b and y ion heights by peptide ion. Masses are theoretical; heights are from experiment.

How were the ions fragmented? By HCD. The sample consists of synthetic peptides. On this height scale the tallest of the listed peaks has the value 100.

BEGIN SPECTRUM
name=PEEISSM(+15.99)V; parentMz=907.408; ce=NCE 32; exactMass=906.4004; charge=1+
pic 356.145 intensité 100.0 = b3
pic 227.103 intensité 35.0 = b2
pic 469.229 intensité 29.0 = b4
pic 265.122 intensité 12.0 = y2
pic 556.261 intensité 12.0 = b5
pic 352.154 intensité 7.0 = y3
pic 439.186 intensité 7.0 = y4
pic 552.270 intensité 4.0 = y5
pic 643.293 intensité 4.0 = b6
pic 790.329 intensité 3.0 = b7
pic 681.312 intensité 1.0 = y6
END SPECTRUM

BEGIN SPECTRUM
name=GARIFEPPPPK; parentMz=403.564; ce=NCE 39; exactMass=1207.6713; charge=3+
pic 341.218 intensité 100.0 = y3
pic 244.166 intensité 63.0 = y2
pic 438.271 intensité 47.0 = y4
pic 285.167 intensité 45.0 = b3
pic 545.319 intensité 27.0 = b5
pic 674.362 intensité 27.0 = b6
pic 147.113 intensité 18.0 = y1
pic 398.251 intensité 15.0 = b4
pic 535.324 intensité 10.0 = y5
pic 219.639 intensité 7.0 = y4 2+
pic 129.066 intensité 6.0 = b2
pic 268.166 intensité 6.0 = y5 2+
pic 386.211 intensité 2.0 = b7 2+
pic 771.415 intensité 2.0 = b7
END SPECTRUM

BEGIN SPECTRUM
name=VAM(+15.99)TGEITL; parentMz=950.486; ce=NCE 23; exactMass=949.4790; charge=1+
pic 718.344 intensité 100.0 = b7
pic 605.260 intensité 48.0 = b6
pic 819.392 intensité 42.0 = b8
pic 633.345 intensité 20.0 = y6
pic 780.381 intensité 15.0 = y7
pic 318.148 intensité 6.0 = b3
END SPECTRUM